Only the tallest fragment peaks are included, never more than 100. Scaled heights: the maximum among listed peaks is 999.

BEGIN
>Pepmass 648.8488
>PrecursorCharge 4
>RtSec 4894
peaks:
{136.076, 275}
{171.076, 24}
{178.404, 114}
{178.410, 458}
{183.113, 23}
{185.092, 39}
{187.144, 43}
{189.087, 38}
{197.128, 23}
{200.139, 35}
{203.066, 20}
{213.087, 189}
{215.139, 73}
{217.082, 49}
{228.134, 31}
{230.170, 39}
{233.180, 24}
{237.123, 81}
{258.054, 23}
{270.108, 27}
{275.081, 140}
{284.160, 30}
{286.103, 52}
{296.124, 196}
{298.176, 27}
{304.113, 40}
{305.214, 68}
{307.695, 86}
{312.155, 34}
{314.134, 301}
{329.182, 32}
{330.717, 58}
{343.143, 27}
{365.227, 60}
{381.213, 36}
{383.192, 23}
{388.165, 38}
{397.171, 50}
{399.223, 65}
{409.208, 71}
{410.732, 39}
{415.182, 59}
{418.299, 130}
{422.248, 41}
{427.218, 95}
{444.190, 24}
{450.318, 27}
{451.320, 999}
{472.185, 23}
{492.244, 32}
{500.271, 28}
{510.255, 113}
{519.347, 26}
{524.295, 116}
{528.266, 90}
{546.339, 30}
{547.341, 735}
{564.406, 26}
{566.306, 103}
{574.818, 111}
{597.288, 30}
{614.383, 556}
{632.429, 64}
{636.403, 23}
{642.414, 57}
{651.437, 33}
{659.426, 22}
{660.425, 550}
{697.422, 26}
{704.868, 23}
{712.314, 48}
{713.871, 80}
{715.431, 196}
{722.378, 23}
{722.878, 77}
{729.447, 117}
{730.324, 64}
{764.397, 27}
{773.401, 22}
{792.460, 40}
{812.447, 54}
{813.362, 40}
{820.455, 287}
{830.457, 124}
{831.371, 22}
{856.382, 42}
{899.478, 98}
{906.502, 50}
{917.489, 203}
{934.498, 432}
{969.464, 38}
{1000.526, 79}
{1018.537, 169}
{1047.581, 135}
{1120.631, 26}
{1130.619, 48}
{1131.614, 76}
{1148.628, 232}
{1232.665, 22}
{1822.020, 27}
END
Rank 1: [TMTpro]-LEIC[Carbamidomethyl]NLTPDTLTSDTYK[TMTpro], probability 99%
PTMs: a TMTpro tag on the N-terminus, carbamidomethylation on C4 and a TMTpro tag on K17
Chemical formula: C101[13C]14H188N22[15N]4O38S
Monoisotopic mass: 2591.3650 Da
Intensity explained: 75%
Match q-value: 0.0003
Source protein: Calpain-2 catalytic subunit (CAPN2, P17655)
Species: Homo sapiens
Order taken from the database: P8-D9
Matched peaks:
- imm. Y, 136.08
- int(TS-H2O), 171.08
- int(PD-CO), 185.09
- int(LT-CO), 187.14
- int(TS), 189.09
- int(LT-H2O), 197.13
- int(NL-CO), 200.14
- int(SD), 203.07
- int(PD), 213.09
- int(LT), 215.14
- int(DT), 217.08
- int(NL), 228.13
- int(C[Carbamidomethyl]N), 275.08
- int(TSD-H2O), 286.10
- int(TPD-H2O), 296.12
- int(TSD), 304.11
- intact tag, 305.21
- y2++, 307.70
- int(TPD), 314.13
- int(NLT), 329.18
- int(IC[Carbamidomethyl]N), 388.17
- int(TPDT), 415.18
- b1, 418.30
- int(LTPD), 427.22
- y1, 451.32
- a2, 519.35
- int(PDTLT), 528.27
- b2, 547.34
- y2, 614.38
- a3, 632.43
- b3-H2O, 642.41
- b3, 660.43
- y3-H2O, 697.42
- y10-H2O++, 713.87
- y3, 715.43
- y10++, 722.88
- y11-H2O++, 764.40
- y11++, 773.40
- a4, 792.46
- y4-H2O, 812.45
- b4, 820.46
- y4, 830.46
- y5-H2O, 899.48
- a5, 906.50
- y5, 917.49
- b5, 934.50
- y6-H2O, 1000.53
- y6, 1018.54
- b6, 1047.58
- a7, 1120.63
- b7-H2O, 1130.62
- y7, 1131.61
- b7, 1148.63
- y8, 1232.67

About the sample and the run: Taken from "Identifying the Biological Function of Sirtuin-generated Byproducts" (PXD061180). Sample organism: Homo sapiens. The protease here was trypsin. The peptide ions were fragmented by HCD; the mass spectrometer was Orbitrap Fusion Lumos.